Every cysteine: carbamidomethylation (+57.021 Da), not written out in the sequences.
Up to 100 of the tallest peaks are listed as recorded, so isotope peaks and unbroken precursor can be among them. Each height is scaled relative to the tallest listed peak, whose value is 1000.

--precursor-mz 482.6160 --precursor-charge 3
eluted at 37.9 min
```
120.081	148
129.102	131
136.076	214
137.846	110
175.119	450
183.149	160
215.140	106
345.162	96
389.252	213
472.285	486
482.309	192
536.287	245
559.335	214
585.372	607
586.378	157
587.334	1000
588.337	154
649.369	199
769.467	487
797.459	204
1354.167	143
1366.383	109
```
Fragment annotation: 587.334: b5+; 585.372: y5-CH4SO+; 472.285: y4-CH4SO+; 175.119: y1+; 536.287: y4+; 136.076: Y immonium; 559.335: a5+; 389.252: y3+; 797.459: b7+; 649.369: y5+; 586.378: y5-CH4SO+ 13C; 588.337: b5+ 13C; 215.140: IT internal
Suggested sequence: YRPVAPIIM[Oxidation]ITR (90%)
Chemical formula: C66H112N18O16S
Theoretical neutral mass: 1444.8224 Da
Precursor mass error: +2.6 ppm
Share of listed intensity explained: 73%
Bond coverage: 5 of 11
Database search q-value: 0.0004
Observed mass: 1444.826 Da
Residues whose order the peaks leave open: Y1-A5, P6-I7, I10-T11

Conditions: Taxon: Sordaria macrospora. Peptides were generated by digestion with trypsin. Data were collected with HCD fragmentation on Q Exactive HF.